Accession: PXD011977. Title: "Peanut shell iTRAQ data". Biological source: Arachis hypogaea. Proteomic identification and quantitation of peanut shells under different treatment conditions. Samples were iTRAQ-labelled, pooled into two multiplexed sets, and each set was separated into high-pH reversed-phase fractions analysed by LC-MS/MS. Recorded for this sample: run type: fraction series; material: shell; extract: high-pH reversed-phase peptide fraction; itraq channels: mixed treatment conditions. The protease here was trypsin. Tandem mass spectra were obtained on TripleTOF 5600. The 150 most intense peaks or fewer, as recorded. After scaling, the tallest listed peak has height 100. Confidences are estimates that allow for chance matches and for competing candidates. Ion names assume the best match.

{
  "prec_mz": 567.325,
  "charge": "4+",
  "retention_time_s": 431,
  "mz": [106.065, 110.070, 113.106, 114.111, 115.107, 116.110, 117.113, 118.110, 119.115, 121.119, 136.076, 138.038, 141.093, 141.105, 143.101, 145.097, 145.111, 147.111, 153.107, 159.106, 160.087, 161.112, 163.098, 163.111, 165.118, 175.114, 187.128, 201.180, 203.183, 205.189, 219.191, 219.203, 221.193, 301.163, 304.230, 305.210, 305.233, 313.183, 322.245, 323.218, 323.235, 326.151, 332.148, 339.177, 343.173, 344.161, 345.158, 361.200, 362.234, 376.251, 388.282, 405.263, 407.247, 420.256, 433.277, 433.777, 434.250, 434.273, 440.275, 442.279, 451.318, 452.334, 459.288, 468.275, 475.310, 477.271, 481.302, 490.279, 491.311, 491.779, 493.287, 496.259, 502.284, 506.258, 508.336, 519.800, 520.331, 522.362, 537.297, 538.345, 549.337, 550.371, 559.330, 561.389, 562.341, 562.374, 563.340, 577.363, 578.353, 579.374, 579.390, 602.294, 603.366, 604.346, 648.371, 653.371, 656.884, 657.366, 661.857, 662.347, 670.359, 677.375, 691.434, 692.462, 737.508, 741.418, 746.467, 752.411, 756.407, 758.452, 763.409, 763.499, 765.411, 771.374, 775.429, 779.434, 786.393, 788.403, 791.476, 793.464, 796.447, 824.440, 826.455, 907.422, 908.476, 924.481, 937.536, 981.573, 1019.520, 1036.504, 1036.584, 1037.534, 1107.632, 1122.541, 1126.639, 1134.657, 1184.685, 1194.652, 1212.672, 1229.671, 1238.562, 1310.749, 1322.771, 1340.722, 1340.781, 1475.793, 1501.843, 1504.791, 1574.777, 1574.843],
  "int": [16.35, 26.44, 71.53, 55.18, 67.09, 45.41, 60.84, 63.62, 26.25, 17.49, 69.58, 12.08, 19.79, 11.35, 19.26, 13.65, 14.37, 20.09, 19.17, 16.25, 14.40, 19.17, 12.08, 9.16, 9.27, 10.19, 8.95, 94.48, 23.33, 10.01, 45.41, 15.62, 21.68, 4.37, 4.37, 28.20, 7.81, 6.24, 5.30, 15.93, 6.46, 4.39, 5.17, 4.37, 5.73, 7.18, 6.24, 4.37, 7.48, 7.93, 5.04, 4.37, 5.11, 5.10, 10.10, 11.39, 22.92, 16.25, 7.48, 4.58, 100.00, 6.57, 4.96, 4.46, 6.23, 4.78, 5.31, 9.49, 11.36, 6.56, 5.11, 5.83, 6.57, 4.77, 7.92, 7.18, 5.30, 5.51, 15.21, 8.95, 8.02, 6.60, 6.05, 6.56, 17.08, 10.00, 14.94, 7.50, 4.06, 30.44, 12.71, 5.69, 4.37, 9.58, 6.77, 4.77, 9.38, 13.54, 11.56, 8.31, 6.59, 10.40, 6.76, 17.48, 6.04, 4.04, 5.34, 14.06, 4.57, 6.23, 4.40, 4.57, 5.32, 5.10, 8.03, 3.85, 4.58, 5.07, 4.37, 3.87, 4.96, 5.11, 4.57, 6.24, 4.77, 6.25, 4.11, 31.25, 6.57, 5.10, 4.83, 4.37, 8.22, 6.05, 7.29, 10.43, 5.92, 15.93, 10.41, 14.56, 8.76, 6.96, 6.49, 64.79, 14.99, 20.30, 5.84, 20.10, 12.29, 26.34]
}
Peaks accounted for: 113.11 -> reporter; 114.11 -> reporter; 115.11 -> reporter; 116.11 -> reporter; 117.11 -> reporter; 118.11 -> reporter; 119.12 -> reporter; 121.12 -> reporter; 136.08 -> Y immonium; 305.21 -> intact tag; 433.78 -> b2^2+; 434.25 -> b1; 451.32 -> y1; 519.80 -> b4^2+; 562.34 -> y2-NH3; 579.37 -> y2; 661.86 -> b7-H2O^2+; 662.35 -> b7-NH3^2+; 692.46 -> y3; 746.47 -> y4-NH3; 752.41 -> b8^2+; 763.50 -> y4; 908.48 -> b11^2+; 981.57 -> b3; 1107.63 -> b5-H2O; 1194.65 -> b6-H2O; 1212.67 -> b6; 1340.72 -> b7; 1574.84 -> b9
Proposed peptide: (itraq8)-EK(itraq8)N(deam)GSSQYAIQK(itraq8)
Confidence: 98%
Modified residues: an iTRAQ 8-plex tag on the N-terminus, an iTRAQ 8-plex tag on K2, deamidation on N3 and an iTRAQ 8-plex tag on K12
Chemical formula: C78[13C]21H164N25[15N]3O31
Calculated monoisotopic mass: 2265.2733 Da
Matched intensity: 44%
Bonds covered: 10 of 11
Measured neutral mass: 2265.271 Da